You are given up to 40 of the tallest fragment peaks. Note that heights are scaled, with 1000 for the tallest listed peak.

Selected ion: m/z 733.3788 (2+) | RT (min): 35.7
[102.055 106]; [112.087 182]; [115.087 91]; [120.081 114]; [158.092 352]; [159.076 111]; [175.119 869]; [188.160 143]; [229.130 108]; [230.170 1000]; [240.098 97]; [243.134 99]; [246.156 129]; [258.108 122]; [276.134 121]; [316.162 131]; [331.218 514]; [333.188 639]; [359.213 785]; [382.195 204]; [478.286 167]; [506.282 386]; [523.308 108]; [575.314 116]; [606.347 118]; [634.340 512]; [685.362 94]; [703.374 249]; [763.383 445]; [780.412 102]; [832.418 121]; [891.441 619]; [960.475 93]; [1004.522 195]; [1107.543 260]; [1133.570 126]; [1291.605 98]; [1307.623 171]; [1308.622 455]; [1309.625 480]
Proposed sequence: [+229.1629]-EFQEQLESAR
P(correct): 99%
Not ruled out: none close
Modified residues: a TMT 6/10/11-plex tag on the N-terminus; Molecular formula: C60[13C]4H101N16[15N]O22; Theoretical neutral mass: 1464.7412 Da; Precursor mass error: +1.3 ppm; Explained intensity: 83%; Backbone bonds with an ion: 9 of 9; From protein: Methylcrotonoyl-CoA carboxylase subunit alpha, mitochondrial (Mccc1, Q99MR8); Protein positions: 219-228; Neutral mass: 1464.743 Da; Order taken from the database: none
Assigned peaks: immonium E (102.06) | immonium R-NH3 (112.09) | immonium F (120.08) | y1-NH3 (158.09) | internal-SA (159.08) | y1 (175.12) | y2-NH3 (229.13) | intact tag (230.17) | internal-QE-H2O (240.10) | internal-LE (243.13) | y2 (246.16) | internal-QE (258.11) | internal-FQ (276.13) | y3-NH3 (316.16) | a1 (331.22) | y3 (333.19) | b1 (359.21) | a2 (478.29) | b2 (506.28) | y5 (575.31) | a3 (606.35) | b3 (634.34) | y6-H2O (685.36) | y6 (703.37) | b4 (763.38) | y7 (832.42) | b5 (891.44) | y8 (960.48) | b6 (1004.52) | y9 (1107.54) | b7 (1133.57)

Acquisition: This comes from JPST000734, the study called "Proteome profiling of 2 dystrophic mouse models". The sample was prepared from Mus musculus. Conditions of this sample: strain: C57BL/6 background; material: tibialis anterior muscle; health: mixed: healthy and Duchenne muscular dystrophy models; time: 16 weeks of age; multiplexed genotypes: wild type, mdx, mdx52 (3 mice each); fraction: IEF fraction 29. enzyme=trypsin. Peptides were fragmented with HCD and the spectra were recorded on Q Exactive.